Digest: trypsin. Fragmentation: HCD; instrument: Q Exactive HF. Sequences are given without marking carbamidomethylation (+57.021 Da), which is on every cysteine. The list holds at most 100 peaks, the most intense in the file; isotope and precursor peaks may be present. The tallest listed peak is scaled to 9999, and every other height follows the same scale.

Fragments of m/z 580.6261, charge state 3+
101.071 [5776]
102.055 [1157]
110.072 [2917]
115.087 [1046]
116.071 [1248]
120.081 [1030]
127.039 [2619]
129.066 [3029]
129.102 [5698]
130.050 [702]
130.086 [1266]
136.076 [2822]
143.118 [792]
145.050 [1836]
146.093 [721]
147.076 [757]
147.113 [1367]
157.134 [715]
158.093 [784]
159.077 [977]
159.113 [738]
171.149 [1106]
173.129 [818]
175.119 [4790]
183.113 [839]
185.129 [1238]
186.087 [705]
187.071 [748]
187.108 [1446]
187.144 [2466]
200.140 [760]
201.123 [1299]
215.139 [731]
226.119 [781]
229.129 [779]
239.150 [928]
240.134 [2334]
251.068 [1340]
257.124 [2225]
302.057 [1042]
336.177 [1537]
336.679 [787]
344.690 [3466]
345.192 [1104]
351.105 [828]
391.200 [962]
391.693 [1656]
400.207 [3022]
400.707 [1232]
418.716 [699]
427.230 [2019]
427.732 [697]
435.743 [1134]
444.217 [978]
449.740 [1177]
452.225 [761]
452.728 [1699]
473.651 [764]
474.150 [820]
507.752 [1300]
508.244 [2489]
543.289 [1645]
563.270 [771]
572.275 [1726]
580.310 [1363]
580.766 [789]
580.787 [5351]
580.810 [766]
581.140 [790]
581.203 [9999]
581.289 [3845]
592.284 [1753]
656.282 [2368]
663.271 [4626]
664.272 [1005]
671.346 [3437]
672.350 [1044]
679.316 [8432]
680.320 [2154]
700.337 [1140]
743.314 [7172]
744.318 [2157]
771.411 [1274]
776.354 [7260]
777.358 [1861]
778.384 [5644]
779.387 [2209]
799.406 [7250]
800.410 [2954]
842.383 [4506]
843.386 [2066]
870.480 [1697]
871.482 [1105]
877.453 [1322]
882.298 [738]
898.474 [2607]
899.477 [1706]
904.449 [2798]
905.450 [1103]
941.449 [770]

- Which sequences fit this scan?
  1. VTRGEQQVVSGM(+15.99)NYR [near certain]

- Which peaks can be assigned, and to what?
  101.071 is imm(Q) | 102.055 is imm(E) | 136.076 is imm(Y) | 158.093 is y1-NH3 | 173.129 is a2 | 175.119 is y1 | 183.113 is b2-H2O | 201.123 is b2 | 336.177 is b6 2+ | 336.679 is b6 2+ 13C | 391.200 is b7-H2O 2+ | 391.693 is b7-NH3 2+ | 400.207 is b7 2+ | 400.707 is b7 2+ 13C | 444.217 is internal TRGE | 449.740 is b8 2+ | 452.225 is y3 | 543.289 is b5 | 592.284 is y5-CH4SO | 656.282 is y5 | 671.346 is b6 | 672.350 is b6 13C | 679.316 is y6-CH4SO | 680.320 is y6-CH4SO 13C | 743.314 is y6 | 744.318 is y6 13C | 771.411 is a7 | 778.384 is y7-CH4SO | 779.387 is y7-CH4SO 13C | 799.406 is b7 | 800.410 is b7 13C | 842.383 is y7 | 843.386 is y7 13C | 870.480 is a8 | 871.482 is a8 13C | 877.453 is y8-CH4SO | 898.474 is b8 | 899.477 is b8 13C | 941.449 is y8

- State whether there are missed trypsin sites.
  The chain stayed uncut after R3, which makes 1.

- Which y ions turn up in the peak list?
  y1, y3, y5, y6, y7 and y8.